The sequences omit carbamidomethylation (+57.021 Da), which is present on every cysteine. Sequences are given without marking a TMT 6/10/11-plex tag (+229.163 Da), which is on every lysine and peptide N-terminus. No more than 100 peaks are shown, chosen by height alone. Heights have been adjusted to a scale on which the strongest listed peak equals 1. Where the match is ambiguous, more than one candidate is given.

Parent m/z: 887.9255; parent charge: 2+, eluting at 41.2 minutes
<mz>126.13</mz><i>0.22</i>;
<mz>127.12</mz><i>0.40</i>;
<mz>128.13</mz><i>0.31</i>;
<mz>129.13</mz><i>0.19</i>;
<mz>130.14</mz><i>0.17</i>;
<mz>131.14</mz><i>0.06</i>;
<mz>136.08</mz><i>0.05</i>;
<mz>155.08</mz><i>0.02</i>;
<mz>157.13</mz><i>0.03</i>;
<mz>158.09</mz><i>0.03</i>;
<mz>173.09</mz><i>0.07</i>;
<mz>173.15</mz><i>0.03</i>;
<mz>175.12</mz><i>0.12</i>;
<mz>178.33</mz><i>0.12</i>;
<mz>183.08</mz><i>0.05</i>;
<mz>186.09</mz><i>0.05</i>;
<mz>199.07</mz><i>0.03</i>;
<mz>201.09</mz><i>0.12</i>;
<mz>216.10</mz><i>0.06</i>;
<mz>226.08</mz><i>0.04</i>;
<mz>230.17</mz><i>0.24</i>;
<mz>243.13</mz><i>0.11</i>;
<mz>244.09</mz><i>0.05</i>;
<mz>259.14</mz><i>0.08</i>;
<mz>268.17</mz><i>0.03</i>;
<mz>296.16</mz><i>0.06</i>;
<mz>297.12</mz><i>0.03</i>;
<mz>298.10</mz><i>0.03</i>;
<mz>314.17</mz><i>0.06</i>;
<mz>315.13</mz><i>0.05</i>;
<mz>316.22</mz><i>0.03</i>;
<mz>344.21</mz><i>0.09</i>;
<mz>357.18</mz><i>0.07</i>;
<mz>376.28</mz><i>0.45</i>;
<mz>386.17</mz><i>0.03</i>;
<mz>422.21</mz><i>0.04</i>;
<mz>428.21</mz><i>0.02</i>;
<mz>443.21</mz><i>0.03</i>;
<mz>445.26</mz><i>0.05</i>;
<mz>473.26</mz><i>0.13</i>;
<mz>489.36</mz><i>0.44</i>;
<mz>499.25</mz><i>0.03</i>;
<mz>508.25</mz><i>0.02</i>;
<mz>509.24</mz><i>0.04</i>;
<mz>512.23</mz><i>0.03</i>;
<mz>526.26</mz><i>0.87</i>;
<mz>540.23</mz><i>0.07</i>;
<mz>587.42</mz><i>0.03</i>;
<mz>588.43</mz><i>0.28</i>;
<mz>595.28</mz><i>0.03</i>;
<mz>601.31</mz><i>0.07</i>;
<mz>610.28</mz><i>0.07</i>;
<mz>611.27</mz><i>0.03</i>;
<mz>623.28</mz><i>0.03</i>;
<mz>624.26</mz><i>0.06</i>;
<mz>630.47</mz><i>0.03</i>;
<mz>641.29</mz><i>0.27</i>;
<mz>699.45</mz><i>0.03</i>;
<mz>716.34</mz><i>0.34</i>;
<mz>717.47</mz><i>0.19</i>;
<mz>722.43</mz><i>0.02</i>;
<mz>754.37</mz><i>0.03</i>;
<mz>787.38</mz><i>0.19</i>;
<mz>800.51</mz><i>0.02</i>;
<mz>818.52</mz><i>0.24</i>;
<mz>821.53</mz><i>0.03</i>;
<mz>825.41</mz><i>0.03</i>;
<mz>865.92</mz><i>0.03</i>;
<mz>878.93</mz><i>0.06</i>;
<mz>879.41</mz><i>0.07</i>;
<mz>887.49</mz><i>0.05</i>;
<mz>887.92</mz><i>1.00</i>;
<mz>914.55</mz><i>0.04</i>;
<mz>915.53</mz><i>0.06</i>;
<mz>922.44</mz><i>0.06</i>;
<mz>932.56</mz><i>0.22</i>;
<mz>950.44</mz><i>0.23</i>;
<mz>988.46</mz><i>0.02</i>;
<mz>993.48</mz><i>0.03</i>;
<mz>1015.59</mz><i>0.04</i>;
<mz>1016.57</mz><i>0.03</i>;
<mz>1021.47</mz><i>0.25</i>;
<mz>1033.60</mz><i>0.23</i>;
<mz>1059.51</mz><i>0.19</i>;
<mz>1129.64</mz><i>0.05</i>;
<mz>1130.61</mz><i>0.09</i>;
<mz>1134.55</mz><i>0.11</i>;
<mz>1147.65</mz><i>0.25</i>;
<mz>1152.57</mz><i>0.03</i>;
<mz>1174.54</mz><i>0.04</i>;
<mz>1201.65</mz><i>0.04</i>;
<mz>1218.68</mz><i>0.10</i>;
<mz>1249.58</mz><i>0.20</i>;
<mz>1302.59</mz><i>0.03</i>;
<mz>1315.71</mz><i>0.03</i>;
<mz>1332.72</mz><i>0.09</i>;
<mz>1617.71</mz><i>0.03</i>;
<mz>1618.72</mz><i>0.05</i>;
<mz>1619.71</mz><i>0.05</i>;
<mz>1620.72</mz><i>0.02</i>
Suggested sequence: NEQDAYAIN[Deamidated]SYTR
Reliability: 0.99
Chemical formula: C73[13C]4H116N19[15N]O28
Error: -0.5 ppm
Cleavages seen: 10 of 12
Source protein: Acetyl-CoA acetyltransferase, mitochondrial (ACAT1, P24752)
Species: Homo sapiens
Precursor neutral mass: 1773.836 Da
Order taken from the database: S10-T12
Peak identities: y1 +R = 175.12 | y4 +SYT = 526.26 | y5 +N[Deamidated] = 641.29 | y6 +I = 754.37 | y7 +A = 825.41 | y8 +Y = 988.46 | y9 +A = 1059.51 | y10 +D = 1174.54 | y11 +Q = 1302.59 | b1 +N = 344.21 | b2 +E = 473.26 | b3 +Q = 601.31 | b4 +D = 716.34 | b5 +A = 787.38 | b6 +Y = 950.44 | b7 +A = 1021.47 | b8 +I = 1134.55 | b9 +N[Deamidated] = 1249.58 | y1-17 = 158.09 | y2-17 = 259.14 | y3-17 = 422.21 | y4-18 = 508.25 | y4-17 = 509.24 | y5-18 = 623.28 | y5-17 = 624.26 | a1 = 316.22 | a2 = 445.26 | a6 = 922.44 | a7 = 993.48 | p-18^2+ = 878.93 | p-17^2+ = 879.41 | p^2+ = 887.92 | int QD-28 = 216.10 | int QD = 244.09 | int QDA = 315.13 | imm. Y = 136.08 | whole tag = 230.17 | reporter = 126.13 | reporter = 127.12 | reporter = 128.13 | reporter = 129.13 | reporter = 130.14 | reporter = 131.14

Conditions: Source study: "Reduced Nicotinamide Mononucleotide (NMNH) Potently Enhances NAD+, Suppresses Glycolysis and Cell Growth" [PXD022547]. Organism of origin: Homo sapiens. Sample details: material: cultured cells. Cleavage enzyme: trypsin. Spectra from Orbitrap Fusion Lumos, fragmentation method HCD.